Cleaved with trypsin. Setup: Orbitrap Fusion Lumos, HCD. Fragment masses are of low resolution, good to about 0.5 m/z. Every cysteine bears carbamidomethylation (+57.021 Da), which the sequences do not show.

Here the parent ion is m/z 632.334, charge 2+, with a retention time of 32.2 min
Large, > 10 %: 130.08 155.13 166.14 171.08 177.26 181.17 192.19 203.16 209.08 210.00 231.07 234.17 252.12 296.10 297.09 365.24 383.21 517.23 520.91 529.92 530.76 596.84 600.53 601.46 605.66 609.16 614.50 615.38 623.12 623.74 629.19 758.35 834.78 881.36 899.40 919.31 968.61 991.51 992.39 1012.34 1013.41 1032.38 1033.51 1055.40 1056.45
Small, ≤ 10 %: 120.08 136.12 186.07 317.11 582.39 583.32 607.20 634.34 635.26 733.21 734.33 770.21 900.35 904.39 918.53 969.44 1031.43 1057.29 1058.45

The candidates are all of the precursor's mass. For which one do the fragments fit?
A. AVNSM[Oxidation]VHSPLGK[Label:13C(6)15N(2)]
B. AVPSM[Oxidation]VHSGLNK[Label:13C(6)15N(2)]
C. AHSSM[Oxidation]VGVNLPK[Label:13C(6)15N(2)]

C - AHSSM[Oxidation]VGVNLPK[Label:13C(6)15N(2)]. Matched ions (b and y): 3 for A, 4 for B and 16 for C.

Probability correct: 99%
Ions assigned: 155.13 -> y1 | 181.17 -> a2 | 209.08 -> b2 | 234.17 -> y2-H2O | 252.12 -> y2 | 296.10 -> b3 | 365.24 -> y3 | 383.21 -> b4 | 529.92 -> b5 | 530.76 -> b5 isotope | 596.84 -> y11 2+ | 623.12 -> prec-H2O 2+ | 629.19 -> b6 | 635.26 -> y6 | 734.33 -> y7 | 881.36 -> y8 or b9-H2O | 899.40 -> b9 | 900.35 -> b9 isotope | 968.61 -> y9 | 969.44 -> y9 isotope | 1012.34 -> b10 | 1013.41 -> b10 isotope | 1055.40 -> y10 | 1056.45 -> y10 isotope